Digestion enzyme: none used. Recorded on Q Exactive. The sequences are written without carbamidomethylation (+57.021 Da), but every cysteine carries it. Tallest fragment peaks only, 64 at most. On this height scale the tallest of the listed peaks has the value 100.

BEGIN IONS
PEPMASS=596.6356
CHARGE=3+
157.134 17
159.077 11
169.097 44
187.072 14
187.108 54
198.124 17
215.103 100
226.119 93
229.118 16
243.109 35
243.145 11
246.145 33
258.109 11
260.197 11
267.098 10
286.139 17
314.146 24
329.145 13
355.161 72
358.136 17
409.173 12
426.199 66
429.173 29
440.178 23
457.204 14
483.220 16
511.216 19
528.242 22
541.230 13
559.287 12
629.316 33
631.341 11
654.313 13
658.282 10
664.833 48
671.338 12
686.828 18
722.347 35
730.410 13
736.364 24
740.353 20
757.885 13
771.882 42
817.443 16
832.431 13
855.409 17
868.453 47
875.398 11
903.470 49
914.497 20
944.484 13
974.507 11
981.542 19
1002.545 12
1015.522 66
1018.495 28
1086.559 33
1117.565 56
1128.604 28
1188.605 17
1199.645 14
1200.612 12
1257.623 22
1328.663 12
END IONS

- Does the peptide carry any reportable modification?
  No modification to report.

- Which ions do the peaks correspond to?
  246.145: y2 +IN
671.338: y6
215.103: b2 +VD
286.139: b3 +A
457.204: b5 +GN
528.242: b6 +A
1002.545: b10
1117.565: b11 +D
559.287: b11²⁺
736.364: b14²⁺ +PQE
771.882: b15²⁺ +A
229.118: y2-NH3
654.313: y6-NH3
440.178: b5-NH3
511.216: b6-NH3
658.282: b7-NH3
187.108: a2
243.109: internal AGN
314.146: internal AGNA
329.145: internal QEA
355.161: internal PQE
358.136: internal DAGN
426.199: internal PQEA

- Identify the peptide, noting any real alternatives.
  VDAGNAFKKADPQEAIN
Reliability: 0.99
Lower-ranked matches: none close

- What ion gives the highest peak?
  That peak, m/z 215.103, is b2: the first 2 residues (VD), charge 1+.